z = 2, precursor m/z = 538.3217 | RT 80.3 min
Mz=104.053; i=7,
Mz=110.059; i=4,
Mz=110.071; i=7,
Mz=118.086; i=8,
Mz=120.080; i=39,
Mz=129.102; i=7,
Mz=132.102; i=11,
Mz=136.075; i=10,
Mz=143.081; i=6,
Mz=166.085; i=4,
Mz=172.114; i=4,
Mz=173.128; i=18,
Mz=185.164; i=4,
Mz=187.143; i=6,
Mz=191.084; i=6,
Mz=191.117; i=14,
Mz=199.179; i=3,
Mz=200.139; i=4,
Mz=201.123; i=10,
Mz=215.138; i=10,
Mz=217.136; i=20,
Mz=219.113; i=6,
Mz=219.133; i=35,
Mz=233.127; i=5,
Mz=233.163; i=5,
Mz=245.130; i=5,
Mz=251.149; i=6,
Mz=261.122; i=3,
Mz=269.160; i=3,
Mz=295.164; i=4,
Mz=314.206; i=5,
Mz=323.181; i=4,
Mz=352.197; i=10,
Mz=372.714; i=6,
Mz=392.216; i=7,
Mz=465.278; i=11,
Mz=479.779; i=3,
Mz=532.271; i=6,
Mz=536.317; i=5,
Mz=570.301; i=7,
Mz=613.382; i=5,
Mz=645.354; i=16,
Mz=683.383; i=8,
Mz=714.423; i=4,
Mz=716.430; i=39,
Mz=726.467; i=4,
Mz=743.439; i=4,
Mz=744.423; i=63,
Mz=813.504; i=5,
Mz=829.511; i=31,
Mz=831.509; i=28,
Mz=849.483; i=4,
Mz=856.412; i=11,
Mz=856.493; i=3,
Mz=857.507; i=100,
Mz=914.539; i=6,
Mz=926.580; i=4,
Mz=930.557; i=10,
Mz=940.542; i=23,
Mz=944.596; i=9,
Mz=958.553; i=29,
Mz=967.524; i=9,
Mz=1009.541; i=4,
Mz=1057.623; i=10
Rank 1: MLMRLVLTV
ID confidence: high
Chemical formula: C48H90N12O11S2 | Calculated monoisotopic mass: 1074.6293 Da | Precursor mass error: -0.5 ppm | Cleavages seen: 7 of 8 | Source protein: Prostaglandin G/H synthase 1 (PTGS1, P23219) | Order not fixed by the main ion series: M3-R4
Peak assignments:
Mz=104.053; i=7; id=Imm-M,
Mz=110.059; i=4; id=?,
Mz=110.071; i=7; id=?,
Mz=118.086; i=8; id=y1,
Mz=120.080; i=39; id=?,
Mz=129.102; i=7; id=?,
Mz=132.102; i=11; id=?,
Mz=136.075; i=10; id=?,
Mz=143.081; i=6; id=?,
Mz=166.085; i=4; id=?,
Mz=172.114; i=4; id=?,
Mz=173.128; i=18; id=?,
Mz=185.164; i=4; id=?,
Mz=187.143; i=6; id=internal LT-CO,
Mz=191.084; i=6; id=?,
Mz=191.117; i=14; id=?,
Mz=199.179; i=3; id=?,
Mz=200.139; i=4; id=?,
Mz=201.123; i=10; id=y2-H2O,
Mz=215.138; i=10; id=internal LT,
Mz=217.136; i=20; id=a2,
Mz=219.113; i=6; id=?,
Mz=219.133; i=35; id=y2,
Mz=233.127; i=5; id=?,
Mz=233.163; i=5; id=?,
Mz=245.130; i=5; id=b2,
Mz=251.149; i=6; id=?,
Mz=261.122; i=3; id=?,
Mz=269.160; i=3; id=?,
Mz=295.164; i=4; id=?,
Mz=314.206; i=5; id=y3-H2O,
Mz=323.181; i=4; id=b5++,
Mz=352.197; i=10; id=?,
Mz=372.714; i=6; id=b6++,
Mz=392.216; i=7; id=?,
Mz=465.278; i=11; id=?,
Mz=479.779; i=3; id=b8++,
Mz=532.271; i=6; id=b4,
Mz=536.317; i=5; id=?,
Mz=570.301; i=7; id=?,
Mz=613.382; i=5; id=?,
Mz=645.354; i=16; id=b5,
Mz=683.383; i=8; id=?,
Mz=714.423; i=4; id=?,
Mz=716.430; i=39; id=a6,
Mz=726.467; i=4; id=?,
Mz=743.439; i=4; id=?,
Mz=744.423; i=63; id=b6,
Mz=813.504; i=5; id=y7-H2O,
Mz=829.511; i=31; id=a7,
Mz=831.509; i=28; id=y7,
Mz=849.483; i=4; id=?,
Mz=856.412; i=11; id=?,
Mz=856.493; i=3; id=?,
Mz=857.507; i=100; id=b7,
Mz=914.539; i=6; id=?,
Mz=926.580; i=4; id=y8-H2O,
Mz=930.557; i=10; id=a8,
Mz=940.542; i=23; id=b8-H2O,
Mz=944.596; i=9; id=y8,
Mz=958.553; i=29; id=b8,
Mz=967.524; i=9; id=?,
Mz=1009.541; i=4; id=?,
Mz=1057.623; i=10; id=?

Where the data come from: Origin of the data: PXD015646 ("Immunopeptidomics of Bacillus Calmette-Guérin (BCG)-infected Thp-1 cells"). Recorded for this sample: organism: Homo sapiens infected with Mycobacterium bovis BCG; strain: THP-1; material: macrophage-like cells (PMA-differentiated); treatment: infection with BCG-GFP; extract: HLA class I-bound peptides (W6/32 immunoprecipitation); fraction: pooled even HPLC fractions. There was no protease digestion in this experiment. The measurements were made on Orbitrap Fusion Lumos.